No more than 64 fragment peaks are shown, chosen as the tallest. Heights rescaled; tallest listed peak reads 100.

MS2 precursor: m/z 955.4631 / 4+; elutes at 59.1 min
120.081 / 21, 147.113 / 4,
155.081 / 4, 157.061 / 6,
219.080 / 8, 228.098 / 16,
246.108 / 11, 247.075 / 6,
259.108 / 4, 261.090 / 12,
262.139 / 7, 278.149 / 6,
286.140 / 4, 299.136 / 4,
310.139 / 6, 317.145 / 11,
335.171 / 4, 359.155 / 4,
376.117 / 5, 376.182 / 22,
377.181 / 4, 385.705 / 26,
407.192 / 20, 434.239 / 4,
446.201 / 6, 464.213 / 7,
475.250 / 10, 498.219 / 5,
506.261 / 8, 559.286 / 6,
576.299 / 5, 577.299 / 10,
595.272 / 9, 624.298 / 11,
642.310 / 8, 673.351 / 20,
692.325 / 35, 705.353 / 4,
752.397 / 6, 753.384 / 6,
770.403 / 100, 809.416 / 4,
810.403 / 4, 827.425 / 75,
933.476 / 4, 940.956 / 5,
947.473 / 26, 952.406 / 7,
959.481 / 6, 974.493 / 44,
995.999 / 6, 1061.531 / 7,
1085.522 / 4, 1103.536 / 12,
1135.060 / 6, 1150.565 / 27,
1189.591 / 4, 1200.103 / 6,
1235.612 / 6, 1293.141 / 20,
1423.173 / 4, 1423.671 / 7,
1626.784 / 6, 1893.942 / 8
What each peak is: [(147.113, "y1"), (262.139, "y2"), (376.182, "y3"), (475.250, "y4"), (576.299, "y5"), (673.351, "y6"), (770.403, "y7"), (385.705, "y7 2+"), (827.425, "y8"), (974.493, "y9"), (1103.536, "y10"), (246.108, "b3"), (317.145, "b4"), (464.213, "b5"), (577.299, "b6"), (705.353, "b7"), (1061.531, "b10"), (1189.591, "b11"), (1626.784, "b14"), (1893.942, "b17"), (947.473, "b17 2+"), (995.999, "b18 2+"), (1150.565, "b21 2+"), (1200.103, "b22 2+"), (1235.612, "b23 2+"), (1293.141, "b24 2+"), (1423.173, "b26 2+"), (359.155, "y3-NH3"), (752.397, "y7-H2O"), (753.384, "y7-NH3"), (809.416, "y8-H2O"), (810.403, "y8-NH3"), (1085.522, "y10-H2O"), (157.061, "b2-H2O"), (228.098, "b3-H2O"), (299.136, "b4-H2O"), (446.201, "b5-H2O"), (559.286, "b6-H2O"), (155.081, "int. PG"), (219.080, "int. DM-CO"), (247.075, "int. DM"), (261.090, "int. ME"), (286.140, "int. DVA"), (310.139, "int. PPD"), (376.117, "int. DME"), (377.181, "int. SAAF"), (407.192, "int. PPPD"), (498.219, "int. PDVAD"), (506.261, "int. PPPDV"), (595.272, "int. PPDVAD"), (624.298, "int. PPTVND"), (120.081, "imm F"), (1423.671, "b26 2+ isotope")]
Putative peptide: SSAAFLQGLWQHYHPGLPPPDVADMEFGPPTVNDK (very strong)
Formula: C175H252N44O51S | Calculated mass: 3817.8199 Da | Precursor error: +0.9 ppm | Cleavages seen: 24 of 34 | From protein: Multiple inositol polyphosphate phosphatase 1 (MINPP1, Q9UNW1) | Protein positions: 190-224 | Neutral mass: 3817.823 Da | Residues whose order the peaks leave open: S1-A3, G8-W10, H12-H14, P15-L17, P19-D21

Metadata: The sample was prepared from Homo sapiens. Peptide fragmentation: HCD.